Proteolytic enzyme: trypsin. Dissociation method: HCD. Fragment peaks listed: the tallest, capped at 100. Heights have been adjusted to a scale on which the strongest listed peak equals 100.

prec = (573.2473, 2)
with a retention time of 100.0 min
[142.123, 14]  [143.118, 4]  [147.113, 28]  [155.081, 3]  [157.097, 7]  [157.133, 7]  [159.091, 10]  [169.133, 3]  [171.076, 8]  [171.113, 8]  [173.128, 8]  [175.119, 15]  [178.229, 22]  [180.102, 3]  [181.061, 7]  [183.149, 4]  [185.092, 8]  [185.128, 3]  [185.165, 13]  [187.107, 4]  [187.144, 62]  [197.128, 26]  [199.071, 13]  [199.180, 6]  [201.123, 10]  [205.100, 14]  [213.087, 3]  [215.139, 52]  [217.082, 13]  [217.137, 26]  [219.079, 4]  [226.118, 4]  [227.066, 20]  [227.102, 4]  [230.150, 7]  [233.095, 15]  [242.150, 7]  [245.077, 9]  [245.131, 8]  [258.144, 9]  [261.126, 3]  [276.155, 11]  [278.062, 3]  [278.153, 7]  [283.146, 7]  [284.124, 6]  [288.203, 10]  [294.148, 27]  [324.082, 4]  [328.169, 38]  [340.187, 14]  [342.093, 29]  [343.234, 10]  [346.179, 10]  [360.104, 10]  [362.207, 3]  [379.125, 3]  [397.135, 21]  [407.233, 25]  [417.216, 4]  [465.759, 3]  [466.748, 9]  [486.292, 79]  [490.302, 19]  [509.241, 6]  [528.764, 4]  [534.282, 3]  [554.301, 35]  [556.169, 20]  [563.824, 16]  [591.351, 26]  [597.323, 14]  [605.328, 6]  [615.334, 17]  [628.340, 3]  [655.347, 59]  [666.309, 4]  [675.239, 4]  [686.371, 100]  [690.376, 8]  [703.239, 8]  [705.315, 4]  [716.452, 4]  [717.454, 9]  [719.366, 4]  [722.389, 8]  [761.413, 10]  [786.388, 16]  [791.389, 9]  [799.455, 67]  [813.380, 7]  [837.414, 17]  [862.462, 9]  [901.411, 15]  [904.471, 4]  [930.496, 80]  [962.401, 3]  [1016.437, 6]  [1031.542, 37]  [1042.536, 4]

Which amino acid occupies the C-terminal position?
Lysine, symbol K.

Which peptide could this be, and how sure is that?
EDDMTFLM(ox)K (confidence 99%)

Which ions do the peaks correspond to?
- y5, 655.35
- y4, 554.30
- b3-H2O, 342.09
- y1, 147.11
- y2, 294.15
- y5-CH4SO, 591.35
- y3, 407.23
- b2-H2O, 227.07
- y4-CH4SO, 490.30
- y7-CH4SO, 837.41
- y6, 786.39
- y7, 901.41
- a2, 217.08
- b3, 360.10
- y3-CH4SO, 343.23
- b2, 245.08
- y6-CH4SO, 722.39
- y2-CH4SO, 230.15
- y8, 1016.44

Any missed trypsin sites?
None.

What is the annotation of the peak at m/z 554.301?
That peak, m/z 554.301, is y4: the last 4 residues (FLMK), charge 1+.

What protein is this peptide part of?
E3 ubiquitin-protein ligase TRIM35 (Trim35, Q8C006), residues 247 to 255.